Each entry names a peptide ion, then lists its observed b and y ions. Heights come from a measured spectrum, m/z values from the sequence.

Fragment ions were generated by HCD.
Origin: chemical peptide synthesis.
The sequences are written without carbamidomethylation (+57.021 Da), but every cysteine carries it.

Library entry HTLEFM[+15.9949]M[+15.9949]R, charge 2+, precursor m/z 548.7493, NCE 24
```text
175.119[4] = y1,
239.114[100] = b2,
322.154[1] = y2,
352.198[5] = b3,
469.190[3] = y3,
480.220[5] = y7 2+,
481.241[11] = b4,
616.258[16] = y4,
628.309[2] = b5,
745.301[23] = y5,
775.344[2] = b6,
858.385[85] = y6,
922.380[1] = b7,
959.432[56] = y7
```

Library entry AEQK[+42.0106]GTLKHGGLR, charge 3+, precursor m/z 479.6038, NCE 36
```text
175.119[18] = y1,
201.087[23] = b2,
270.156[43] = y5 2+,
329.146[3] = b3,
334.204[8] = y6 2+,
345.224[8] = y3,
390.746[7] = y7 2+,
402.246[77] = y4,
441.269[5] = y8 2+,
469.780[38] = y9 2+,
539.305[100] = y5,
554.833[39] = y10 2+,
618.862[5] = y11 2+,
667.400[34] = y6,
683.383[1] = y12 2+,
780.484[15] = y7,
881.532[7] = y8,
938.553[29] = y9,
1108.659[3] = y10
```

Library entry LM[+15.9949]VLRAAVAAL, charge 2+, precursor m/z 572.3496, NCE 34
```text
132.102[100] = y1,
203.139[86] = y2,
261.127[32] = b2,
274.176[10] = y3,
350.712[19] = b6 2+,
360.195[7] = b3,
373.245[6] = y4,
386.231[84] = b7 2+,
435.765[47] = b8 2+,
471.284[22] = b9 2+,
629.380[7] = b5,
671.420[6] = y7,
700.417[11] = b6,
771.455[56] = b7,
784.504[12] = y8,
870.523[60] = b8,
883.572[45] = y9,
941.560[73] = b9,
1012.597[30] = b10,
1030.608[4] = y10
```

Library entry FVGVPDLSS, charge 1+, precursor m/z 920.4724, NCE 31
```text
193.082[3] = y2,
247.144[23] = b2,
304.166[46] = b3,
306.166[7] = y3,
403.234[6] = b4,
421.193[2] = y4,
518.246[100] = y5,
617.314[3] = y6,
728.398[2] = b7
```

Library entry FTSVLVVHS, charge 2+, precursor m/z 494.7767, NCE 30
```text
106.050[68] = y1,
221.126[100] = y4 2+,
243.109[62] = y2,
249.123[48] = b2,
342.177[31] = y3,
441.246[21] = y4,
442.255[7] = b8 2+,
554.330[41] = y5,
653.398[15] = y6,
740.430[62] = y7,
841.478[18] = y8,
883.504[3] = b8
```

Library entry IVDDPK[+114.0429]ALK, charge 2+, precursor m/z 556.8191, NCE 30
```text
147.113[4] = y1,
213.160[27] = b2,
260.197[2] = y2,
328.187[5] = b3,
331.234[3] = y3,
335.716[3] = y5 2+,
393.229[1] = y6 2+,
443.214[4] = b4,
450.743[2] = y7 2+,
500.277[5] = y8 2+,
573.372[2] = y4,
670.425[58] = y5,
785.452[14] = y6,
853.441[2] = b7,
900.479[100] = y7,
999.547[27] = y8
```

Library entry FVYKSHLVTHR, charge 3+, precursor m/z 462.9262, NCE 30
```text
175.119[16] = y1,
247.144[16] = b2,
312.178[4] = y2,
313.193[3] = y5 2+,
381.722[10] = y6 2+,
413.226[29] = y3,
425.238[21] = y7 2+,
438.242[3] = b7 2+,
487.777[1] = b8 2+,
489.286[26] = y8 2+,
512.294[39] = y4,
570.817[100] = y9 2+,
620.352[26] = y10 2+,
625.378[23] = y5,
762.437[15] = y6,
849.469[31] = y7,
875.477[1] = b7,
977.564[3] = y8
```

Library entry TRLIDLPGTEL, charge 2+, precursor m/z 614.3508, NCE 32
```text
132.102[10] = y1,
258.156[2] = b2,
261.145[4] = y2,
356.721[2] = b6 2+,
362.192[2] = y3,
371.240[2] = b3,
405.248[2] = b7 2+,
433.758[2] = b8 2+,
484.324[7] = b4,
516.266[34] = y5,
548.803[1] = b10 2+,
599.351[70] = b5,
629.350[2] = y6,
712.435[100] = b6,
809.488[1] = b7,
866.509[21] = b8,
967.557[20] = b9,
1096.600[16] = b10
```